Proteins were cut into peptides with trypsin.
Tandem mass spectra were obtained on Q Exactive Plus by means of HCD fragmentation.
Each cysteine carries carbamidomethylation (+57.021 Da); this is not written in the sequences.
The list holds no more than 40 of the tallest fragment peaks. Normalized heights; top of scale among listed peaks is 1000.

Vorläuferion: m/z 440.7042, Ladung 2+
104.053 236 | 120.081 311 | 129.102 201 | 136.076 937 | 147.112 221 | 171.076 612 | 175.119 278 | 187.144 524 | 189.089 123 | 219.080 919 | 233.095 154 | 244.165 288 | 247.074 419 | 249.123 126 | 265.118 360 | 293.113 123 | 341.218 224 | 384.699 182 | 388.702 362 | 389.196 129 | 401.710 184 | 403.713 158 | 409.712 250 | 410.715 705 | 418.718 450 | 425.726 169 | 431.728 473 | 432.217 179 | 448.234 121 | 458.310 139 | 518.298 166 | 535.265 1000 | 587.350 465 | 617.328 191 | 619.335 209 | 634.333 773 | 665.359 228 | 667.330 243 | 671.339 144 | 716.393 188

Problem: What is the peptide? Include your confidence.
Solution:
1. DMVSLCR, 0.95

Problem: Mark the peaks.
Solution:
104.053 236 [imm(M)] | 120.081 311 [?] | 129.102 201 [?] | 136.076 937 [?] | 147.112 221 [?] | 171.076 612 [?] | 175.119 278 [y1+] | 187.144 524 [?] | 189.089 123 [?] | 219.080 919 [a2+] | 233.095 154 [?] | 244.165 288 [?] | 247.074 419 [b2+] | 249.123 126 [?] | 265.118 360 [?] | 293.113 123 [?] | 341.218 224 [?] | 384.699 182 [?] | 388.702 362 [?] | 389.196 129 [?] | 401.710 184 [?] | 403.713 158 [?] | 409.712 250 [?] | 410.715 705 [?] | 418.718 450 [?] | 425.726 169 [?] | 431.728 473 [?] | 432.217 179 [?] | 448.234 121 [y3+] | 458.310 139 [?] | 518.298 166 [?] | 535.265 1000 [y4+] | 587.350 465 [?] | 617.328 191 [?] | 619.335 209 [?] | 634.333 773 [y5+] | 665.359 228 [?] | 667.330 243 [?] | 671.339 144 [?] | 716.393 188 [?]

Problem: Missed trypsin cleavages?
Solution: Zero missed sites.